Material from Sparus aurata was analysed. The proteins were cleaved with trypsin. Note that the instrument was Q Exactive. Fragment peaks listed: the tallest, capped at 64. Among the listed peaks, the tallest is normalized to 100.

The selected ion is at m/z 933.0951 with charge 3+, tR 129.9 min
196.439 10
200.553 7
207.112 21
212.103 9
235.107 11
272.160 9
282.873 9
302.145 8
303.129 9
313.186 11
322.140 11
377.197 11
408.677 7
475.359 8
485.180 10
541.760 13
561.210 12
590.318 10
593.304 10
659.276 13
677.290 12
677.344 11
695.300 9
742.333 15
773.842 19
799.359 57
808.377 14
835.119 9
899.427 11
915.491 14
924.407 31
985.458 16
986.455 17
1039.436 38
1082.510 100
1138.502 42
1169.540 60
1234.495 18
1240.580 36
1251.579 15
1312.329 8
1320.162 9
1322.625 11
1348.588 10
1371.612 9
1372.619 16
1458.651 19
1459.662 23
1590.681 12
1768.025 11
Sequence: LDNLHSC(+57.02)YC(+57.02)ALQALVDSC(+57.02)SGDSLAK [90%]; else SFSSQSAIVGSRMSMASPSVGSMFMAR at M+1 [5%]
The fragments do not clearly separate these candidates.
Calculated mass: 2796.2517 Da | Precursor error: +4.2 ppm | Bond coverage: 9 of 24 | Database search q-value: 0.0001 | Protein match: Aspartyl aminopeptidase (DNPEP, A0A671YWU3) | Protein's organism: Sparus aurata | Measured neutral mass: 2796.263 Da | Residues the ladder does not order: L1-H5, S6-A10, L11-Q12, S17-C18, G20-K25
Explained peaks under the best match: 590.318 -> y6; 677.344 -> y7; 924.407 -> y9; 1039.436 -> y10; 1138.502 -> y11; 1251.579 -> y12; 1322.625 -> y13; 593.304 -> b5; 1234.495 -> b10; 773.842 -> b13^2; 272.160 -> internal SLA; 313.186 -> internal ALQ